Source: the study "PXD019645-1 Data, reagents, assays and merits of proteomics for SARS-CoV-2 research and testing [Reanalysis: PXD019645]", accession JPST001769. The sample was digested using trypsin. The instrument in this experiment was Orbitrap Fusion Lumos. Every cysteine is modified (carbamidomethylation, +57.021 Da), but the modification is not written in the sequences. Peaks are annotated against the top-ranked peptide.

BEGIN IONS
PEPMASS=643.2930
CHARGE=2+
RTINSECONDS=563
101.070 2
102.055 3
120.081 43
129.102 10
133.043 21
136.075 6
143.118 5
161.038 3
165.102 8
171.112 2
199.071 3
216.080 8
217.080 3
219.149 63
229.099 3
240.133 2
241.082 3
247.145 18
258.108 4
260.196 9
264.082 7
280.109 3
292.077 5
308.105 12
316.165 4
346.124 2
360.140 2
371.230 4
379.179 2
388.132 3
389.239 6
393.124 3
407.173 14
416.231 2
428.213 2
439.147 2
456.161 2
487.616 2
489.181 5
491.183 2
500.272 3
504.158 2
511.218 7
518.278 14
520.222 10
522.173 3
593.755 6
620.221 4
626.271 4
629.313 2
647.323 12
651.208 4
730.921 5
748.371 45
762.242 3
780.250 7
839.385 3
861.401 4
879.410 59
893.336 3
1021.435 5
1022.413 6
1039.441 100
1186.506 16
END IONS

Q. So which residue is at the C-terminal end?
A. K, that is, lysine.

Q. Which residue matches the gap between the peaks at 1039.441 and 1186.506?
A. The step is 147.065; phenylalanine (F) has residue mass 147.068 and matches it.

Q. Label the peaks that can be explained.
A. {"y2 +LK": 260.196, "y3 +E": 389.239, "y4 +E": 518.278, "y5 +E": 647.323, "y6 +T": 748.371, "y7 +M": 879.410, "y8 +C": 1039.441, "y8^2": 520.222, "y9 +F": 1186.506, "y9^2": 593.755, "b2 +VF": 247.145, "b3 +C": 407.173, "y1-H2O": 129.102, "y3-H2O": 371.230, "y4-H2O": 500.272, "y5-H2O": 629.313, "y7-H2O": 861.401, "y8-H2O": 1021.435, "y8-NH3": 1022.413, "y8-H2O^2": 511.218, "a2": 219.149, "a3": 379.179, "internal CM-CO": 264.082, "internal FC-CO": 280.109, "internal CM": 292.077, "internal FC": 308.105, "internal TEE": 360.140, "internal EEE": 388.132, "internal CMT": 393.124, "internal FCM": 439.147, "internal TEEE": 489.181, "internal MTEE": 491.183, "immonium E": 102.055, "immonium F": 120.081, "immonium C(cam)": 133.043}

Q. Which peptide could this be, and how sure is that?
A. VFCMTEEELK (confident)

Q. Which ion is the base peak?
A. m/z 1039.441: y8, the last 8 residues (CMTEEELK), charge 1+.

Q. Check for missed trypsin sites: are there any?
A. No missed sites.